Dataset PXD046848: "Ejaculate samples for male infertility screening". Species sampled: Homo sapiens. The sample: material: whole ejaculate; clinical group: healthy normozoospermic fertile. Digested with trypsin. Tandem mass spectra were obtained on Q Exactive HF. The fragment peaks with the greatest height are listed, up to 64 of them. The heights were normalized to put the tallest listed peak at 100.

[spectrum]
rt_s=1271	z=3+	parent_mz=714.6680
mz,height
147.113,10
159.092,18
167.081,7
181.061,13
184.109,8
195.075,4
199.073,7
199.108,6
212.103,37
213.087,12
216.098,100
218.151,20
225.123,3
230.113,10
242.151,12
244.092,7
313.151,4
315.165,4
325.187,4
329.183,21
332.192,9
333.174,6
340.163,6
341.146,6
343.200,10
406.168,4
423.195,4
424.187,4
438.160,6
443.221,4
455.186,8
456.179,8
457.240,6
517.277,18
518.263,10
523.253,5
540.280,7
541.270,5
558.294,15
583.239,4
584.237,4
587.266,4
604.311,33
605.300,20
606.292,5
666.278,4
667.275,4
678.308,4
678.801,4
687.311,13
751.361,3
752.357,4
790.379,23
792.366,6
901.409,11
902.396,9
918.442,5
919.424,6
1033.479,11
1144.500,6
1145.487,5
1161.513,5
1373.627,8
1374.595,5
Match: SQIQTPNPN(deam)QDQWSGQNAK, 75%; or SQIQTPNPNQ(deam)DQWSGQNAK, 15%
From protein: Semenogelin-2 (SEMG2, Q02383); Location: 506-524
Peak identities for the first candidate: b2 = 216.098; int. PN = 212.103; y6 = 604.311; y7 = 790.379; b3 = 329.183; y2 = 218.151; y5 = 517.277; W immonium = 159.092; b5 = 558.294; y12 2+ = 687.311; int. QI = 242.151; int. PN(deam) = 213.087; y9 = 1033.479; y8-NH3 = 901.409; int. QT = 230.113; y1 = 147.113; int. IQT = 343.200; y3 = 332.192; y12 = 1373.627; int. PN-CO = 184.109; b5-H2O = 540.280; b2-NH3 = 199.073; int. N(deam)Q = 244.092; y10-NH3 = 1144.500; b4 = 457.240; int. PN(deam)Q = 341.146; int. TP = 199.108; y8 = 918.442; b5-NH3 = 541.270; y10 = 1161.513; int. PN(deam)QDQ = 584.237; int. PNPN(deam)QD = 667.275; y3-NH3 = 315.165; int. IQT-H2O = 325.187; int. PNPN(deam) = 424.187; y12-NH3 2+ = 678.801; y12-H2O 2+ = 678.308; int. TPN = 313.151; b7-NH3 = 752.357; y4-NH3 = 443.221; b7-H2O = 751.361